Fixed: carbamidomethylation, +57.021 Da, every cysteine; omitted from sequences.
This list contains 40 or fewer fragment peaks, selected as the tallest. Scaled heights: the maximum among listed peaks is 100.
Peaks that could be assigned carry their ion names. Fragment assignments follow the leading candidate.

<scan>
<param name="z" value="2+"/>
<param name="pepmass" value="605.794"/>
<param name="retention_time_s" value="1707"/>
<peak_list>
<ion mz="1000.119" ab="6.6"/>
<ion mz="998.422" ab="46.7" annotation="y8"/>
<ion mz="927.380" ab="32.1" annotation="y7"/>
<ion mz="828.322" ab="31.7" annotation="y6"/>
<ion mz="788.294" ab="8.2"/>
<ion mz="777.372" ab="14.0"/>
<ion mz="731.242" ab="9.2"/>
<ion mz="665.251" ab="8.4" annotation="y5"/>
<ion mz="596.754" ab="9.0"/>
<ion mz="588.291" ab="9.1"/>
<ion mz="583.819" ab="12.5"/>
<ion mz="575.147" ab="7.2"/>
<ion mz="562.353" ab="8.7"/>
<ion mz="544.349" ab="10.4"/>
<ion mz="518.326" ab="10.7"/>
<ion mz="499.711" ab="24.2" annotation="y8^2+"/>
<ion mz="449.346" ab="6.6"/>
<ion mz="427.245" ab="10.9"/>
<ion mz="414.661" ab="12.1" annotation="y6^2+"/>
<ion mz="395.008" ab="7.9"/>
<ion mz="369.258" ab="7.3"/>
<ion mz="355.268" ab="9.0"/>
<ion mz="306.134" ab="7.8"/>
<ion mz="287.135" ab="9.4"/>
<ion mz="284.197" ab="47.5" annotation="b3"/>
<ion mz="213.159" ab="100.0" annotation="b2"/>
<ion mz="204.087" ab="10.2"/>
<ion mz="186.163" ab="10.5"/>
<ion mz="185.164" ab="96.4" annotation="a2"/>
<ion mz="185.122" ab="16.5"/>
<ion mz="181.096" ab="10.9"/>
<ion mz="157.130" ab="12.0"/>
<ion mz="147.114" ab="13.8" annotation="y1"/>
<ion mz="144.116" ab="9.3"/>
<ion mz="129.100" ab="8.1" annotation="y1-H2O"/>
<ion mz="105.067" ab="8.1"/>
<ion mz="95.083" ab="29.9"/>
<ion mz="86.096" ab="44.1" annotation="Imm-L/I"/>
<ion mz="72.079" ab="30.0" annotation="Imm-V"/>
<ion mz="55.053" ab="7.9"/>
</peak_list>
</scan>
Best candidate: VIAVYCDENK
Estimated probability: 99%
PTMs: only the fixed ones | Theoretical neutral mass: 1209.5700 Da | Matched intensity: 64% | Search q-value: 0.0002 | Source protein: Eukaryotic peptide chain release factor GTP-binding subunit (L484_022727, W9SCB4) | Neutral mass: 1209.573 Da | Stretches of unproven order: V1-I2, C6-N9

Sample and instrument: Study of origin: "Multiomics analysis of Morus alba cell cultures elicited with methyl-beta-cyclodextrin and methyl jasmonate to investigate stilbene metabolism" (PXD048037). The sample material stems from Morus alba. Proteins were cut into peptides with trypsin. The mass spectrometer used was 6550 iFunnel Q-TOF LC/MS, with CID as the fragmentation method.